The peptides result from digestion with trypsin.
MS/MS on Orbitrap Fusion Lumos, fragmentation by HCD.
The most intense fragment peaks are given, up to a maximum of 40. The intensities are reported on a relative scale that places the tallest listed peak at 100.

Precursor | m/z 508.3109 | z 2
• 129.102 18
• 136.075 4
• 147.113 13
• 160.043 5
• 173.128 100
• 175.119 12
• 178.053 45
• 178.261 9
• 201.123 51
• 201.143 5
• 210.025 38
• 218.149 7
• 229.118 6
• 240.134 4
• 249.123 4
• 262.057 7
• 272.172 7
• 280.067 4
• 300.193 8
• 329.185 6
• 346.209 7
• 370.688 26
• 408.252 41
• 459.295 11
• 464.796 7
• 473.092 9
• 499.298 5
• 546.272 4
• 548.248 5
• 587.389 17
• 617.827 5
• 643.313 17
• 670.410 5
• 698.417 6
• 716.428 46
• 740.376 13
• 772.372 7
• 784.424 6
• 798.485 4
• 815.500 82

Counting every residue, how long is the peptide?
The peptide is 9 residues long.

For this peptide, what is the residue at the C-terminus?
K, that is, lysine.

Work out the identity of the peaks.
147.113: y1 +K; 218.149: y2 +A; 346.209: y3 +Q; 459.295: y4 +I; 587.389: y5 +K; 716.428: y6 +E; 815.500: y7 +V; 408.252: y7 2+; 464.796: y8 2+ +I; 201.123: b2 +SI; 300.193: b3 +V; 670.410: b6 +EKI; 798.485: b7 +Q; 129.102: y1-H2O; 329.185: y3-NH3; 698.417: y6-H2O; 173.128: a2; 499.298: precursor-H2O 2+; 229.118: internal VE

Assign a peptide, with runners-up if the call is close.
{"SIVEKIQAK": 0.99}